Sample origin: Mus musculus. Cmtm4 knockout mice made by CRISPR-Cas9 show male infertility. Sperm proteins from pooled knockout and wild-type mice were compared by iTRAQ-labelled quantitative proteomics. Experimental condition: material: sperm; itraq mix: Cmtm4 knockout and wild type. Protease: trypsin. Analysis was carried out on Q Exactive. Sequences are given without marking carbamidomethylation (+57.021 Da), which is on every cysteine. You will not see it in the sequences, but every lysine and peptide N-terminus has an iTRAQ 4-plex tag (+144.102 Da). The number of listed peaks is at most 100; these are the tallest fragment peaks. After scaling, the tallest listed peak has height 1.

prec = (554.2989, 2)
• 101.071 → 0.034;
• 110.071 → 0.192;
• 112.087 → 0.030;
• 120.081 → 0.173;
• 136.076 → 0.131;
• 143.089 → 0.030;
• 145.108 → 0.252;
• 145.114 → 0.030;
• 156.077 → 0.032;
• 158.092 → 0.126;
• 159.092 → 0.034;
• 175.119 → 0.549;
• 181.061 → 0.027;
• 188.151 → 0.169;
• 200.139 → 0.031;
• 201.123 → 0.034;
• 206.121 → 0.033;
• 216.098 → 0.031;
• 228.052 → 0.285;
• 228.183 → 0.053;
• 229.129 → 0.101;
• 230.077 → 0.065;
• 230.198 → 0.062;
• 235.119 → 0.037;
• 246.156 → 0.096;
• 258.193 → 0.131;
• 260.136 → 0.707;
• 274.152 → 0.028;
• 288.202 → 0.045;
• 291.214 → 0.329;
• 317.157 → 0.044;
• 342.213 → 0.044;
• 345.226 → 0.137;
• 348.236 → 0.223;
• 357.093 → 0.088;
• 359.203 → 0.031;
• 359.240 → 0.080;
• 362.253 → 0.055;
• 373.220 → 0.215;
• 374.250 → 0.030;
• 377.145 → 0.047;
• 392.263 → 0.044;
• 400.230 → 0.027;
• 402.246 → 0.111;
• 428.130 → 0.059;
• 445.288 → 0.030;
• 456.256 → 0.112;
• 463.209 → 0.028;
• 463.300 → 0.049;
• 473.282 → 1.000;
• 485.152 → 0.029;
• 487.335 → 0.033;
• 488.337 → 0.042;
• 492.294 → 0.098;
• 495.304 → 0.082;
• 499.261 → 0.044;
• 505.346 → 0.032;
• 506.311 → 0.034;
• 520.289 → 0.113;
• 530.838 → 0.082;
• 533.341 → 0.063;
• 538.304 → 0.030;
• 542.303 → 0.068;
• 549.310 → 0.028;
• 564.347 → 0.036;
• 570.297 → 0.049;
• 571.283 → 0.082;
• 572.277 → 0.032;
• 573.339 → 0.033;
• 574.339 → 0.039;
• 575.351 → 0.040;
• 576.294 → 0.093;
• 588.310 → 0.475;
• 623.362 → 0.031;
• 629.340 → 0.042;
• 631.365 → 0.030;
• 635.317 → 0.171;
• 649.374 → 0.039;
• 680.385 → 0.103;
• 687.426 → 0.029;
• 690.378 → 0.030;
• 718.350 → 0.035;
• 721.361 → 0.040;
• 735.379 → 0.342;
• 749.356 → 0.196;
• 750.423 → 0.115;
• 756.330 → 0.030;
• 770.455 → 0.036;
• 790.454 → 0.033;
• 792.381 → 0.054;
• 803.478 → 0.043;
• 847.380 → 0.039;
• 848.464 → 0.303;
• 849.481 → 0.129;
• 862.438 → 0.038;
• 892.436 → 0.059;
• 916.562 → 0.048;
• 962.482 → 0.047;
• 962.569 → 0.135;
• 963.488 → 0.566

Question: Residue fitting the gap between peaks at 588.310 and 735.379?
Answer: Between the peaks lies a gap of 147.069, matching phenylalanine (F), for which the residue mass is 147.068.

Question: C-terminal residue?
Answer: Arginine, R.

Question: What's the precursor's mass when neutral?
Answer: 1106.583 Da, from (m/z − 1.00728) × 2.

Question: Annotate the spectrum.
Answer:
* 112.087 = imm R-NH3
* 120.081 = imm F
* 145.108 = intact tag
* 158.092 = y1-NH3
* 175.119 = y1
* 260.136 = b1
* 288.202 = y2
* 345.226 = a2
* 373.220 = b2
* 492.294 = a3
* 520.289 = b3
* 570.297 = y5-H2O
* 571.283 = y5-NH3
* 588.310 = y5
* 718.350 = y6-NH3
* 735.379 = y6
* 848.464 = y7

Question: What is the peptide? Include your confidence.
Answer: DIFGNEIR, 90%

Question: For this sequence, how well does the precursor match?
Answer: Calc. m/z 554.2994, error -0.9 ppm.

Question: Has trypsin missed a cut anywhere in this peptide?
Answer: Missed sites: 0.

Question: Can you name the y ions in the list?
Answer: y1, y2, y5, y6 and y7.